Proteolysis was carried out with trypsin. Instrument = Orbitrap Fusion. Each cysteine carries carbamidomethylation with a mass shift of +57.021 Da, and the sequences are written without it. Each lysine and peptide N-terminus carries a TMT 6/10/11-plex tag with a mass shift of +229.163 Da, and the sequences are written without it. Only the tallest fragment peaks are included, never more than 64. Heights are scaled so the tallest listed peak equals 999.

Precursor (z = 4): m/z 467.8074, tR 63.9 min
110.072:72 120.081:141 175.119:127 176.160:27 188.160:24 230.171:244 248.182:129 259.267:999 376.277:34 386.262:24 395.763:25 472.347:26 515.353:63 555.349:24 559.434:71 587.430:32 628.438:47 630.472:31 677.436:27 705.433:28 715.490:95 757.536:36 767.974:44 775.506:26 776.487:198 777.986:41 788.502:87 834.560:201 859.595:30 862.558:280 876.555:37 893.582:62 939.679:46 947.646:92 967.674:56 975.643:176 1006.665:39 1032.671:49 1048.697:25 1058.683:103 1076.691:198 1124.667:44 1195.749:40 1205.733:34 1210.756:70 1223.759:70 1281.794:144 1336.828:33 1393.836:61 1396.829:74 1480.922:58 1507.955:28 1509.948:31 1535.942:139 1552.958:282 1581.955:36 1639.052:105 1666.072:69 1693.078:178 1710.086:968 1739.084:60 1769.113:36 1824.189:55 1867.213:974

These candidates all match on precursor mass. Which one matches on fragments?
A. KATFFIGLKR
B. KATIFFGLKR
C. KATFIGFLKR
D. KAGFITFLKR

D, peptide KAGFITFLKR. Matching the b and y ions to the spectrum gives 7 for A, 7 for B, 8 for C and 11 for D.

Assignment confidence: confident, 99%
Ions assigned: 120.08 = immonium F, 175.12 = y1, 230.17 = whole tag, 515.35 = y2-NH3, 559.43 = a1, 587.43 = b1, 628.44 = y3-NH3, 630.47 = a2, 715.49 = b3, 775.51 = y4-NH3, 834.56 = a4, 862.56 = b4, 876.56 = y5-NH3, 893.58 = y5, 947.65 = a5, 975.64 = b5, 1006.67 = y6, 1048.70 = a6, 1058.68 = b6-H2O, 1076.69 = b6, 1210.76 = y8, 1223.76 = b7, 1281.79 = y9